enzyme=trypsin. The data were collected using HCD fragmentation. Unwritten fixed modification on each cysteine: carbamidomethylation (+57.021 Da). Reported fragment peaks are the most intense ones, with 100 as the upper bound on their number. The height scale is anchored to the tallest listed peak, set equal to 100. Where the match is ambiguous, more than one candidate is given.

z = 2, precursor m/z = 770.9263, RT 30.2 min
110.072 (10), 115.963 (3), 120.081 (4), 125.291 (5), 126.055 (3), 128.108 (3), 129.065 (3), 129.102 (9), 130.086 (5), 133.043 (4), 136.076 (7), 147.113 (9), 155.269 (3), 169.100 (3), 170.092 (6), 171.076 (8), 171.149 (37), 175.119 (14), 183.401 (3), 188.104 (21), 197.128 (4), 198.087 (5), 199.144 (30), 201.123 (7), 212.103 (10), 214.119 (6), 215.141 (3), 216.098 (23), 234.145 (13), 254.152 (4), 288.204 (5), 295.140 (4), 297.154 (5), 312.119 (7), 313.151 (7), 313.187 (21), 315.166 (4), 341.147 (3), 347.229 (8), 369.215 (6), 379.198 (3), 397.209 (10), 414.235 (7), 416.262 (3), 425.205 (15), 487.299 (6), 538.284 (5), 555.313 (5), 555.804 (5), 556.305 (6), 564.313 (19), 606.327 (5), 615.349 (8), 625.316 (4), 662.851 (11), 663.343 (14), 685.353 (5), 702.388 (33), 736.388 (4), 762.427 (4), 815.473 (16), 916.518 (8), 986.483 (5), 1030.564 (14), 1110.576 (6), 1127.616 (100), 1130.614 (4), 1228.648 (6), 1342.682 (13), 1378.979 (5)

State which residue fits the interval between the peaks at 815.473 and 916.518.
Delta = 101.045; match: threonine (T) (residue mass 101.048).

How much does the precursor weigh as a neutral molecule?
1539.838 Da, obtained as 2 × (m/z − 1.00728).

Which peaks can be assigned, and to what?
175.119 y1 +R | 288.204 y2 +I | 416.262 y3 +Q | 487.299 y4 +A | 702.388 y6 +SQ | 815.473 y7 +L | 916.518 y8 +T | 1030.564 y9 +N | 1127.616 y10 +P | 564.313 y10++ | 199.144 b2 +VV | 313.187 b3 +N | 414.235 b4 +T | 555.804 y10-NH3++ | 606.327 y11-NH3++ | 662.851 y12-H2O++ | 663.343 y12-NH3++ | 397.209 b4-NH3 | 171.149 a2 | 188.104 internal NT-CO | 197.128 internal TL-H2O | 198.087 internal NT-H2O | 201.123 internal LS | 212.103 internal PN | 214.119 internal VN | 215.141 internal TL | 216.098 internal NT | 295.140 internal NTP-H2O | 297.154 internal VNT-H2O | 313.151 internal NTP | 315.166 internal VNT | 556.305 y10-NH3++ iso1

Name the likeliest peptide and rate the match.
VVNTPNTLSQAQIR [0.99]

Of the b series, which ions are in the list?
b2, b3 and b4.

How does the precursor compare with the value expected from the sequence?
Calculated m/z 770.9257 implies an error of +0.7 ppm.